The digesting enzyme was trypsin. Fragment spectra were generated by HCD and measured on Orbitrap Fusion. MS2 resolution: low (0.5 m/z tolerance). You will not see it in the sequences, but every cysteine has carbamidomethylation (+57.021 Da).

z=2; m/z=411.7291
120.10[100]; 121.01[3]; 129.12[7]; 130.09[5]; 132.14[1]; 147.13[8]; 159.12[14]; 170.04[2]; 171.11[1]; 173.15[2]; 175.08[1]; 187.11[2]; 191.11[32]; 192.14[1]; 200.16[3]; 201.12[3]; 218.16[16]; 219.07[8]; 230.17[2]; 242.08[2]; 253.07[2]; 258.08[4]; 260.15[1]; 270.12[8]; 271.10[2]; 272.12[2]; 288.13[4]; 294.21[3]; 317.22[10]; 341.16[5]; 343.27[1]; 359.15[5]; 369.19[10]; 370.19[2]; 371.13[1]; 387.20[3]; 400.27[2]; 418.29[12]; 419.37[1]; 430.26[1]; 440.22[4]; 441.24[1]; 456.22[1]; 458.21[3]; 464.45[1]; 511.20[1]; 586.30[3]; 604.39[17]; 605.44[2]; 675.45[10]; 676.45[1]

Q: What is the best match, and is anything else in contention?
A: {"FAWTVAK": "99%"}

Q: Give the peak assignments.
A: [(191.11, "a2"), (604.39, "y5"), (218.16, "y2"), (159.12, "W immonium"), (418.29, "y4"), (317.22, "y3"), (675.45, "y6"), (147.13, "y1"), (129.12, "y1-H2O"), (200.16, "y2-H2O"), (586.30, "y5-H2O"), (387.20, "b3-H2O"), (419.37, "y4 isotope")]

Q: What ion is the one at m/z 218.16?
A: m/z 218.16 is assigned as y2, that is, the last 2 residues (AK), charge 1+.

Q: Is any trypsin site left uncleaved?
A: None present.

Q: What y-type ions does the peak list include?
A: y1, y2, y3, y4, y5 and y6.